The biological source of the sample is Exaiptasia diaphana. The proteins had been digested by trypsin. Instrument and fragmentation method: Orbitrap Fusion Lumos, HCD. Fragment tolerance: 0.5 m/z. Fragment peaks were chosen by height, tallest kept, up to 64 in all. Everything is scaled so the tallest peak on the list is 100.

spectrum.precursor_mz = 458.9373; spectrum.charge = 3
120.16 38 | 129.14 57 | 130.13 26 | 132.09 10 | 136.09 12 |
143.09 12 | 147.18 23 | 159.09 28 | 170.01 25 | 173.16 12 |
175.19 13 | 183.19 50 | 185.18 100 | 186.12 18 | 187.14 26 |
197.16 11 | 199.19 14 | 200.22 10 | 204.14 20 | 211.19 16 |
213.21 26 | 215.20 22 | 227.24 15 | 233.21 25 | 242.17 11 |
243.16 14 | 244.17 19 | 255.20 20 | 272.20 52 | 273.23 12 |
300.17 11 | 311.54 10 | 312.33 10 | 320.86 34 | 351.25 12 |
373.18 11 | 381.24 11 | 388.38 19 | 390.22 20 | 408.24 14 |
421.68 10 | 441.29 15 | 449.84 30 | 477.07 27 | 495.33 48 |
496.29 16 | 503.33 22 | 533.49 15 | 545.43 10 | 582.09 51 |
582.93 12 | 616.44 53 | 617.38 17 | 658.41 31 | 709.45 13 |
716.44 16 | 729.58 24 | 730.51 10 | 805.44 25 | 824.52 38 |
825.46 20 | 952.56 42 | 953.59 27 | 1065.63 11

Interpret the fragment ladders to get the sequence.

Precursor neutral mass is 1373.790 Da (m/z 458.9373, charge state 3+).

Here is the y series, read from the C-terminus and starting from water plus a proton (19.018):
y1 147.18: +128.16 = K/Q
y2 204.14: +56.96 = G
y3 351.25: +147.11 = F
y4 408.24: +56.99 = G
y5 495.33: +87.09 = S
y7 709.45: +214.12 = a mass that would fit D + V, or L/I + T
y8 824.52: +115.07 = D
y9 952.56: +128.04 = K/Q
y10 1065.63: +113.07 = L/I
Difference between MH+ and the last y ion: 309.17 = a gap (residues unknown)

Result: [309.17]L(K/Q)D[214.12]SGFG(K/Q), incomplete where a mass is shown. I and L are not distinguished.

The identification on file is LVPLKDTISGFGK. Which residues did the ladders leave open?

309.17 Da is LVP, whose residues add up to 309.205.
214.12 Da is TI, whose residues add up to 214.132.
The whole peptide comes to 1373.792 Da, against 1373.790 measured.

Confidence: 0.99
Peaks accounted for:
- 147.18: y1
- 204.14: y2
- 351.25: y3
- 408.24: y4
- 495.33: y5
- 709.45: y7
- 824.52: y8
- 952.56: y9
- 477.07: y9(2+)
- 1065.63: y10
- 582.09: y11(2+)
- 213.21: b2
- 129.14: y1-H2O
- 187.14: y2-NH3
- 390.22: y4-H2O
- 185.18: a2
- 533.49: y10(2+) or b5-H2O
- 120.16: F immonium
- 496.29: y5 iso1
- 825.46: y8 iso1
- 953.59: y9 iso1